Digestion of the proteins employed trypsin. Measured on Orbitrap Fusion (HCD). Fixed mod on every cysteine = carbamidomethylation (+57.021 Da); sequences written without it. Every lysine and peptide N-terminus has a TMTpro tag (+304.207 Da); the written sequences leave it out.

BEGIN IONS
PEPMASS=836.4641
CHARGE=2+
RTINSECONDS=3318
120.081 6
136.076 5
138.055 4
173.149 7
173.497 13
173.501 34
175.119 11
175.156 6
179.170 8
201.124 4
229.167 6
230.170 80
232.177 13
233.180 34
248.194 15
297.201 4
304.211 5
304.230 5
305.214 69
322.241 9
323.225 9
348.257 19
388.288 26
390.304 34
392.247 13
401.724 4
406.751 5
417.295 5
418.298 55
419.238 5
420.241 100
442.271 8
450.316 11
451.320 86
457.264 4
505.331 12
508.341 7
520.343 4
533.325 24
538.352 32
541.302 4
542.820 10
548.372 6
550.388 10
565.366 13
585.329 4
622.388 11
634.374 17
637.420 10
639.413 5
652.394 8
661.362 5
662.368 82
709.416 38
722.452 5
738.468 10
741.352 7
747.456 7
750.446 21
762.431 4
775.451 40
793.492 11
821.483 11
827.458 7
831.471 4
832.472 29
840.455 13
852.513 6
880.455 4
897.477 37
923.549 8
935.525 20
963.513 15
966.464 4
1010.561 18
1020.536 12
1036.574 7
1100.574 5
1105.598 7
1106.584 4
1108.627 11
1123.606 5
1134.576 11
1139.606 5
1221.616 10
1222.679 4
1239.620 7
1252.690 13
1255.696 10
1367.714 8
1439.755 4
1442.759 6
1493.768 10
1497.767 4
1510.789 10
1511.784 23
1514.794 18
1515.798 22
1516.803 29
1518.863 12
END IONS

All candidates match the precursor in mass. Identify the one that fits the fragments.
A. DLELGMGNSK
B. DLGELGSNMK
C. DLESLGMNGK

A, namely DLELGMGNSK. Tally of matched b and y ions: 18 for A, 8 for B and 10 for C.

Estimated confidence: secure, 99%
Assignments:
305.214,tag ion
392.247,a1+
420.241,b1+
451.320,y1+
505.331,a2+
520.343,y2-H2O+
533.325,b2+
538.352,y2+
634.374,a3+
652.394,y3+
662.368,b3+
709.416,y4+
747.456,a4+
775.451,b4+
827.458,parent-H2O++
832.472,b5+
840.455,y5+
880.455,y6-NH3+
897.477,y6+
935.525,a6+
963.513,b6+
1010.561,y7+
1020.536,b7+
1106.584,a8+
1134.576,b8+
1139.606,y8+
1221.616,b9+
1252.690,y9+